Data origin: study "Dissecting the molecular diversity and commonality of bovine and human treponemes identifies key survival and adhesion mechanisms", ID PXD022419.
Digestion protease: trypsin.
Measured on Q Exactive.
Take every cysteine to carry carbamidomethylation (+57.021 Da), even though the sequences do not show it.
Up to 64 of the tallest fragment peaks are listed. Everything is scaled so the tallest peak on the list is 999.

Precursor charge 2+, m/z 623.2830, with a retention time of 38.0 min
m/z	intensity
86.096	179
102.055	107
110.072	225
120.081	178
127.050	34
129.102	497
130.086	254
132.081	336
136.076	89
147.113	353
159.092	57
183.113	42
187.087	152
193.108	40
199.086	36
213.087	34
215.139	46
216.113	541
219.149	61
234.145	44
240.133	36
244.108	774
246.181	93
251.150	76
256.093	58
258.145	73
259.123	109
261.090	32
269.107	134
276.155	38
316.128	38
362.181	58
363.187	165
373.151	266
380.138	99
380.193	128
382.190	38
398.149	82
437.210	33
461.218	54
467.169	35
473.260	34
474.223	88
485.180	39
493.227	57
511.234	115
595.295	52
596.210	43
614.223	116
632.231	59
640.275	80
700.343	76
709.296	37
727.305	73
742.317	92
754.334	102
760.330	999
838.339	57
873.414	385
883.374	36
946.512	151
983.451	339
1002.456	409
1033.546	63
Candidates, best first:
1. GWEIHMESEK (almost certain, 99%)
Mods: none
Chemical formula: C54H80N14O18S
Theoretical neutral mass: 1244.5496 Da
Share of listed intensity explained: 71%
Stretches of unproven order: G1-W2, H5-M6
What each peak is: 86.096 is Imm-L/I; 102.055 is Imm-E; 110.072 is Imm-H; 129.102 is y1-H2O; 130.086 is y1-NH3; 147.113 is y1; 159.092 is Imm-W; 216.113 is a2; 244.108 is b2; 251.150 is int(IH); 258.145 is y2-H2O; 261.090 is int(ME); 269.107 is int(HM); 276.155 is y2; 316.128 is int(WE); 362.181 is int(EIH-H2O); 363.187 is y3; 373.151 is b3; 380.138 is int(HME-H2O); 380.193 is int(EIH); 382.190 is int(IHM); 398.149 is int(HME); 437.210 is y7²⁺; 474.223 is y4-H2O; 485.180 is int(HMES); 511.234 is int(EIHM); 742.317 is y6-H2O; 754.334 is b6; 760.330 is y6; 873.414 is y7; 883.374 is b7; 1002.456 is y8